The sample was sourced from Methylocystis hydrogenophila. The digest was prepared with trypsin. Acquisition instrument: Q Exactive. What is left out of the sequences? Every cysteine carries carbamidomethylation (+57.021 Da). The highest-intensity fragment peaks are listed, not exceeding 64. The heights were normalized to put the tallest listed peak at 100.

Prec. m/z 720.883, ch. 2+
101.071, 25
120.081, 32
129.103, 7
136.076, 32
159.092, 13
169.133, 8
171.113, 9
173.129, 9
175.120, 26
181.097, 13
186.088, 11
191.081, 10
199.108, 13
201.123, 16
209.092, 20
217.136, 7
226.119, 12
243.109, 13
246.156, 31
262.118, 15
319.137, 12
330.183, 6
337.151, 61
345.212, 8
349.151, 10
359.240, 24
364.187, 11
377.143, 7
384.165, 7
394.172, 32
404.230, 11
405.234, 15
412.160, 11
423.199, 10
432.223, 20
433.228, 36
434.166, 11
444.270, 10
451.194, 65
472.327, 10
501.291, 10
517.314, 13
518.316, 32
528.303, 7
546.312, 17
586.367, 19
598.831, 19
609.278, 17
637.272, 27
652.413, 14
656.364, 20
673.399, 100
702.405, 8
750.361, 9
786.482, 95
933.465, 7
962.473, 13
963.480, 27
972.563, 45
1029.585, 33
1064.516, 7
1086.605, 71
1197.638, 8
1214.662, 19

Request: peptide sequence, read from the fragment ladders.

Since the precursor at m/z 720.883 has charge 2+, its neutral mass is 1439.751 Da.

y series, read from the C-terminus, starting from water plus a proton (19.018):
y1 175.120: +156.102 = R
y2 246.156: +71.036 = A
y3 359.240: +113.084 = L/I
y4 472.327: +113.087 = L/I
y5 586.367: +114.040 = N
y6 673.399: +87.032 = S
y7 786.482: +113.083 = L/I
y8 972.563: +186.081 = W
y9 1029.585: +57.022 = G
y10 1086.605: +57.020 = G
y11 1214.662: +128.057 = Q
Taking the last y ion from MH+ leaves 226.10 = tentatively E + P, order unknown

These steps get as far as [gap 226.10]QGGWLSNLLAR, leaving the gaps open. Mass does not tell L from I, so L stands for either.

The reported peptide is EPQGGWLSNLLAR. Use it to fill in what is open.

Gap 226.10 -> EP (226.095)
Whole peptide: calculated 1439.752 Da, measured 1439.751.

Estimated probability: 0.99
Peak identities: 673.399 -> y6, 786.482 -> y7, 1086.605 -> y10, 451.194 -> b5-H2O, 337.151 -> b3-H2O, 972.563 -> y8, 1029.585 -> y9, 394.172 -> b4-H2O, 246.156 -> y2, 637.272 -> b6-H2O, 175.120 -> y1, 101.071 -> imm Q, 359.240 -> y3, 656.364 -> y12 2+, 209.092 -> b2-H2O, 1214.662 -> y11, 586.367 -> y5, 598.831 -> y11-H2O 2+, 201.123 -> int. LS, 159.092 -> imm W, 199.108 -> a2, 243.109 -> int. QGG, 226.119 -> int. PQ, 186.088 -> int. QG, 472.327 -> y4, 173.129 -> int. LS-CO, 750.361 -> b7-H2O, 1197.638 -> y11-NH3, 1064.516 -> b10-H2O